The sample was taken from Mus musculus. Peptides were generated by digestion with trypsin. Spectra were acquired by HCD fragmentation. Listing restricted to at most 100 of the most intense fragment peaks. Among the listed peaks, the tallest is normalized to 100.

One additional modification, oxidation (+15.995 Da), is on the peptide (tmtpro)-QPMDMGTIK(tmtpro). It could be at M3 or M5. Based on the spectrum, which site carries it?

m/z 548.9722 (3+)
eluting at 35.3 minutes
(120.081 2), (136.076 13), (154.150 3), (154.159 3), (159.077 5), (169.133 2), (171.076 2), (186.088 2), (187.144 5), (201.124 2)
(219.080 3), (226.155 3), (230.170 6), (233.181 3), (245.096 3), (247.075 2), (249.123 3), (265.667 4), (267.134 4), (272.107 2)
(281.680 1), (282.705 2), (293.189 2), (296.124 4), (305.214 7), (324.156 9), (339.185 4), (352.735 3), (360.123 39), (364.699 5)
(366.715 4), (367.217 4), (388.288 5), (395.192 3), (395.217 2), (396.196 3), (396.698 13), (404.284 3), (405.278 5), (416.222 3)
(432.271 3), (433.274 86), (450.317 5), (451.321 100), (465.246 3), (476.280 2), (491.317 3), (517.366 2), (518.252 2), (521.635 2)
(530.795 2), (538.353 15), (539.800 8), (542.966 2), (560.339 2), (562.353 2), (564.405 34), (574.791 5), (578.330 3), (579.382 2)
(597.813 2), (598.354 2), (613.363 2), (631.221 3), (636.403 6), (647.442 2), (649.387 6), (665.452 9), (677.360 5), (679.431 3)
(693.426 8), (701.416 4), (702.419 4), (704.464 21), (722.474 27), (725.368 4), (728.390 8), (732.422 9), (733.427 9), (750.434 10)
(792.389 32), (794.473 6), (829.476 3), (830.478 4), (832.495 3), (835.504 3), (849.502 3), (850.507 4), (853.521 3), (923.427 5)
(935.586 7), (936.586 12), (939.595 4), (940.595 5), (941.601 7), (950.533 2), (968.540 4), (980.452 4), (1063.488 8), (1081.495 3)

Assigned site M3: (tmtpro)-QPM(ox)DMGTIK(tmtpro). The evidence from b3 at 677.360, b4 at 792.389 and y6 at 968.540 fits M3 and not M5.

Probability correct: 0.99
Peak annotations: 451.32: y1; 433.27: b1; 360.12: int PM(ox)D; 564.41: y2; 792.39: b4; 722.47: y4; 704.46: y4-H2O; 665.45: y3; 728.39: b4-CH4SO; 1063.49: b7-H2O; 305.21: tag ion; 923.43: b5; 405.28: a1; 677.36: b3; 159.08: int GT; 980.45: b6; 968.54: y6; 352.74: y4-H2O++; 245.10: int PM(ox); 853.52: y5; 835.50: y5-H2O; 219.08: int DM-CO; 1081.50: b7; 950.53: y6-H2O; 613.36: b3-CH4SO; 647.44: y3-H2O; 282.71: y2++; 247.08: int DM; 542.97: p-H2O+++; 597.81: y8-H2O++